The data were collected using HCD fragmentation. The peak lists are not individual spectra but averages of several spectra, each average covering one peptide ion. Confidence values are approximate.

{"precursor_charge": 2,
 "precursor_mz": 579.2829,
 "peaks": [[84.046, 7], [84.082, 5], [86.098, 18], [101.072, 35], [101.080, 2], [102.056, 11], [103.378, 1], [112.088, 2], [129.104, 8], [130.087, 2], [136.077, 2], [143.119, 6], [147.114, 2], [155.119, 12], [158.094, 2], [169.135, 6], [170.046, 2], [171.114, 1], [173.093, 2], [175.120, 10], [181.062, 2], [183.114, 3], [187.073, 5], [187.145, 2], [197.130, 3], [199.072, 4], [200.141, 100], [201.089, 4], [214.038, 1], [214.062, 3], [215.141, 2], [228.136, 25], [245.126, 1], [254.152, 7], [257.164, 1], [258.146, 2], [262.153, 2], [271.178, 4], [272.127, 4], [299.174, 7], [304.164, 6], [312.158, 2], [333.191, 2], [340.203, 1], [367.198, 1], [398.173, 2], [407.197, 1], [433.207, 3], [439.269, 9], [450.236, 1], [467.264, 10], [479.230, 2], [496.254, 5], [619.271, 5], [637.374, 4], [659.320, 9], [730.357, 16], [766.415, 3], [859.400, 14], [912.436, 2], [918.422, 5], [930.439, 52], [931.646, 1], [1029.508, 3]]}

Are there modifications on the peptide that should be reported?
Yes: carbamidomethylation on the N-terminus.

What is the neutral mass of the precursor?
From (m/z − 1.00728) × 2 we get 1156.551 Da.

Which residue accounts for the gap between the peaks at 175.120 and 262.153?
Gap of 87.033 observed, consistent with residue mass 87.032 for serine (S).

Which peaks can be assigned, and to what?
175.12 [y1 +R]; 262.15 [y2 +S]; 333.19 [y3 +A]; 496.25 [y4 +Y]; 659.32 [y5 +Y]; 730.36 [y6 +A]; 859.40 [y7 +E]; 930.44 [y8 +A]; 1029.51 [y9 +V]; 228.14 [b2 +(+57.02)-AV]; 299.17 [b3 +A]; 158.09 [y1-NH3]; 245.13 [y2-NH3]; 479.23 [y4-NH3]; 912.44 [y8-H2O]; 101.07 [a1]; 200.14 [a2]; 271.18 [a3]; 143.12 [internal VA-CO]; 171.11 [internal VA]; 173.09 [internal AE-CO]; 201.09 [internal AE]; 272.13 [internal AEA]; 398.17 [internal AYY]; 84.05 [imm. E-H2O]; 102.06 [imm. E]; 112.09 [imm. R-NH3]; 136.08 [imm. Y]

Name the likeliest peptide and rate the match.
1. (+57.02)-AVAEAYYASR (0.99)

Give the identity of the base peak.
The ion observed at m/z 200.141 is a2. It represents the first 2 residues (AV), charge 1+, minus CO.

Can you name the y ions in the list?
y1, y2, y3, y4, y5, y6, y7, y8 and y9.

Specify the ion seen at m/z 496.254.
The m/z 496.254 peak is y4, meaning the last 4 residues (YASR), charge 1+.